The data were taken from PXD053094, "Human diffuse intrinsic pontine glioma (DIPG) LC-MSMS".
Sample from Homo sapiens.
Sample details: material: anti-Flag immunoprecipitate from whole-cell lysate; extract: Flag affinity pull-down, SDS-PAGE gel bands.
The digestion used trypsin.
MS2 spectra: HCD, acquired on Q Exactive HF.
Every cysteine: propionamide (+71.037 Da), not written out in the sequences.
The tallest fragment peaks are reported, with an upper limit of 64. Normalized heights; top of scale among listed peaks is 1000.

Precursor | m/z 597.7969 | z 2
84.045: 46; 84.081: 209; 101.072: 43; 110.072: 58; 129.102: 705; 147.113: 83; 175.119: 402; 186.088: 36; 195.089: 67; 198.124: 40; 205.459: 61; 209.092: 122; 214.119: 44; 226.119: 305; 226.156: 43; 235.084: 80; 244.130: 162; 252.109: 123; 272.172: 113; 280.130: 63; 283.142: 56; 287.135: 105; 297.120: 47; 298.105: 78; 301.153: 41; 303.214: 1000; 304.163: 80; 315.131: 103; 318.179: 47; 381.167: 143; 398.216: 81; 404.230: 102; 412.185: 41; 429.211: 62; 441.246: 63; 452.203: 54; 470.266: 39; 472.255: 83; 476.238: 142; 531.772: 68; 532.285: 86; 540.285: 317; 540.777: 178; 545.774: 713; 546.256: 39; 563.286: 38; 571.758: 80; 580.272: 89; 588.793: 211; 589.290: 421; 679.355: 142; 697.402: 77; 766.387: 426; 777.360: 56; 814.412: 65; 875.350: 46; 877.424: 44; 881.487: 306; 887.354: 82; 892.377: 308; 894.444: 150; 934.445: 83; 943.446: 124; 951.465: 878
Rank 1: DKGQSFNDKR
Estimated confidence: 0.99
Formula: C49H79N17O18
Bonds covered: 9 of 9
Protein: Isoform 2 of Disks large homolog 1 (DLG1, Q12959-2)
Protein positions: 666-675
Species: Homo sapiens
Precursor neutral mass: 1193.579 Da
Residues the ladder does not order: none
Fragment assignments:
175.119  y1
303.214  y2
532.285  y4
679.355  y5
766.387  y6
894.444  y7
951.465  y8
476.238  y8 2+
540.285  y9 2+
244.130  b2
301.153  b3
429.211  b4
777.360  b7
892.377  b8
877.424  y7-NH3
934.445  y8-NH3
531.772  y9-NH3 2+
226.119  b2-H2O
283.142  b3-H2O
412.185  b4-NH3
875.350  b8-NH3
588.793  prec-H2O 2+
589.290  prec-NH3 2+
186.088  internal GQ
84.045  immonium Q-NH3
84.081  immonium K-NH3
101.072  immonium Q